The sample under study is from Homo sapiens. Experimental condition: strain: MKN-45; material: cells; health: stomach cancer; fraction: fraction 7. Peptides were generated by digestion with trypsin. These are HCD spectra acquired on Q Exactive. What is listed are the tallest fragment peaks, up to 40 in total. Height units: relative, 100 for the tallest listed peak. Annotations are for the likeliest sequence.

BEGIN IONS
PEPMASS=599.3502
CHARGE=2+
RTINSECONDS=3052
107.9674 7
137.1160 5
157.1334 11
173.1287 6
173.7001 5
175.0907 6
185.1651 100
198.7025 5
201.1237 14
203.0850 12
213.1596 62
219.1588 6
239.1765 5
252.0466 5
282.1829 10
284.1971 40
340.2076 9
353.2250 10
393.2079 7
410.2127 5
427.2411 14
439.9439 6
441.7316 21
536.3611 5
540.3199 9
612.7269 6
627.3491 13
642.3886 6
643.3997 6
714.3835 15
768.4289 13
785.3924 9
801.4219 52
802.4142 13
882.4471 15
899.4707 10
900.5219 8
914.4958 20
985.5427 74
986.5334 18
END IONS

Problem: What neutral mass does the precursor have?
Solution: It comes to 1196.686 Da, via (m/z − 1.00728) × 2.

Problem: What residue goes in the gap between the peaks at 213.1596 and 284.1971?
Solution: Between the peaks lies a gap of 71.0375, matching alanine (A), for which the residue mass is 71.0371.

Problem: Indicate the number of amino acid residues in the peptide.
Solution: It has 12 residues.

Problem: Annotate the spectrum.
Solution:
| m/z | ion |
|---|---|
| 340.2076 | y3 |
| 427.2411 | y4 |
| 540.3199 | y5 |
| 627.3491 | y6 |
| 714.3835 | y7 |
| 801.4219 | y8 |
| 914.4958 | y9 |
| 985.5427 | y10 |
| 213.1596 | b2 |
| 284.1971 | b3 |
| 137.1160 | y1-H2O |
| 410.2127 | y4-NH3 |
| 185.1651 | a2 |
| 173.1287 | internal-LS-CO |
| 201.1237 | internal-LS |

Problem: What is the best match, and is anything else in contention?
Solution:
* IVALSSSLSNAK[+8.0142]: 99%